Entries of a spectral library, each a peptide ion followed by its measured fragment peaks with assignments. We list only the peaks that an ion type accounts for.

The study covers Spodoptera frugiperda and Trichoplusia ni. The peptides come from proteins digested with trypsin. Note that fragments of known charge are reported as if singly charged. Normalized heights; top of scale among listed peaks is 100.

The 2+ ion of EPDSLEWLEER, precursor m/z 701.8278
158.0922 9 y1-NH3
159.0915 9 immonium W
173.1285 10 int SL-CO
175.0714 57 int DS-CO
175.1189 64 y1
185.0557 26 int DS-H2O
185.0915 8 int PD-CO
199.1077 10 a2
201.1234 7 int SL
203.0661 20 int DS
209.0919 84 b2-H2O
213.0867 8 int PD
215.1389 11 int LE-CO
243.1336 14 int LE
287.1325 8 y2-NH3
300.1192 8 int PDS
304.1612 62 y2
316.1263 6 int EW
324.1186 20 b3-H2O
411.1508 56 b4-H2O
415.1925 5 y3-H2O
433.2037 38 y3
524.2342 9 b5-H2O
546.2881 48 y4
653.2790 7 b6-H2O
732.3665 99 y5
843.3931 23 y6-H2O
861.4086 100 y6
974.4932 29 y7
1061.5243 19 y8
1176.5527 18 y9
Posterior probability: 99%